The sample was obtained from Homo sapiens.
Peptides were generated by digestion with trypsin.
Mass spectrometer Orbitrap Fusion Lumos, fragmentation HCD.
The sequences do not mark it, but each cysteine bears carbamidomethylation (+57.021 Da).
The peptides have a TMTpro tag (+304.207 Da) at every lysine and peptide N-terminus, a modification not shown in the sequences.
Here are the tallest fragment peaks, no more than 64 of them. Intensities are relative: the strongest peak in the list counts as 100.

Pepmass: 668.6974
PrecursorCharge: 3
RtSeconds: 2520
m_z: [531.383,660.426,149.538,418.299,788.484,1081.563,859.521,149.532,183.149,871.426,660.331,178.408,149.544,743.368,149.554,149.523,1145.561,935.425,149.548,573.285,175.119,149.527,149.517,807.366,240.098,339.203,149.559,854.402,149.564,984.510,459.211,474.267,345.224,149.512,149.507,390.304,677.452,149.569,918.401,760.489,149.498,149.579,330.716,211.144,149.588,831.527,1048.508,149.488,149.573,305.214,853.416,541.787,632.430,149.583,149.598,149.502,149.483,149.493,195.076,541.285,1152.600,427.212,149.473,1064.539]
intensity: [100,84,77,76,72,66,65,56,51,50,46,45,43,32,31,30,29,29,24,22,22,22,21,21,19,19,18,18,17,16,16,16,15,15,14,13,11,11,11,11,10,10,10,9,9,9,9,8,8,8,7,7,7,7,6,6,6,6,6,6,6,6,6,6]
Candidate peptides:
  LIEQAPIQM[Oxidation]GEEAVR	very strong
Modifications: oxidation on M9 | Formula: C80[13C]7H147N21[15N]2O28S | Calculated mass: 2003.0682 Da | Precursor error: +1.1 ppm | Share of listed intensity explained: 61% | Cleavages seen: 12 of 14 | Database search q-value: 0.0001 | Species: Homo sapiens | Precursor neutral mass: 2003.070 Da | Order taken from the database: G10-E11, A13-V14
Fragment assignments: b2+ at 531.38, b3+ at 660.43, b1+ at 418.30, b4+ at 788.48, y10-CH4SO+ at 1081.56, b5+ at 859.52, PI-CO internal at 183.15, y8-CH4SO+ at 871.43, y6+ at 660.33, y7-CH4SO+ at 743.37, y10+ at 1145.56, y8+ at 935.43, y10++ at 573.29, y1+ at 175.12, y7+ at 807.37, PIQ internal at 339.20, y9-CH4SO+ at 984.51, y8-H2O++ at 459.21, y4+ at 474.27, y3+ at 345.22, a1+ at 390.30, y8-NH3+ at 918.40, a4+ at 760.49, PI internal at 211.14, a5+ at 831.53, y9+ at 1048.51, intact tag at 305.21, y10-CH4SO++ 13C at 541.79, a3+ at 632.43, y10-CH4SO++ at 541.29, y11-CH4SO+ at 1152.60